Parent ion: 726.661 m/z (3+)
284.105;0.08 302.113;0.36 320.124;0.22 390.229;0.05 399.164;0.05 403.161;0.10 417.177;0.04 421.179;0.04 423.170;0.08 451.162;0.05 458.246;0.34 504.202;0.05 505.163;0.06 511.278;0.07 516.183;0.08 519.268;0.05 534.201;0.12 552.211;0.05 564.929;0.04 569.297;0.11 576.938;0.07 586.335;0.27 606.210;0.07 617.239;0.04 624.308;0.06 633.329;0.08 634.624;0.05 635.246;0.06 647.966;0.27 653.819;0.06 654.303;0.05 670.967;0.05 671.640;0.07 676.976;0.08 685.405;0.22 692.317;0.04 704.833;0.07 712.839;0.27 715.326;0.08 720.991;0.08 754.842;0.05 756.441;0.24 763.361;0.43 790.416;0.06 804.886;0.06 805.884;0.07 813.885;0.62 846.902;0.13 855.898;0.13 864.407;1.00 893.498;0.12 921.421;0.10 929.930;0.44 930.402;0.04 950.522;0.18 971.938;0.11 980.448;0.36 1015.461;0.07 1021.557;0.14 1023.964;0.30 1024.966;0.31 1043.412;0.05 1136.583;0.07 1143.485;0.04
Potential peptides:
1) MSTMTTTC[+57.0215]QDAGHAVKPWR: 99%
Molecular formula: C90H144N28O29S3 | Theoretical neutral mass: 2176.9816 Da | Share of listed intensity explained: 73% | Bond coverage: 15 of 18 | Observed mass: 2176.961 Da
Ions assigned: b3-H2O (302.113); b3 (320.124); a4 (423.170); b4 (451.162); y3 (458.246); internal TC[+57.0215]QD (505.163); y9^2+ (511.278); b5-H2O (534.201); b5 (552.211); y4 (586.335); y11-NH3^2+ (624.308); b6-H2O (635.246); y5 (685.405); y12^2+ (712.839); precursor-NH3^3+ (720.991); y13-NH3^2+ (754.842); y6 (756.441); y13^2+ (763.361); y14-H2O^2+ (804.886); y14^2+ (813.885); y15-NH3^2+ (855.898); y15^2+ (864.407); y7 (893.498); y16-NH3^2+ (921.421); y16^2+ (929.930); y8 (950.522); y17-NH3^2+ (971.938); y17^2+ (980.448); y18-NH3^2+ (1015.461); y9 (1021.557); y18^2+ (1023.964); y10 (1136.583)

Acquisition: Conditions of this sample: organism: Macaca fascicularis; material: sperm. Proteins were proteolysed with trypsin. Instrument | timsTOF Pro.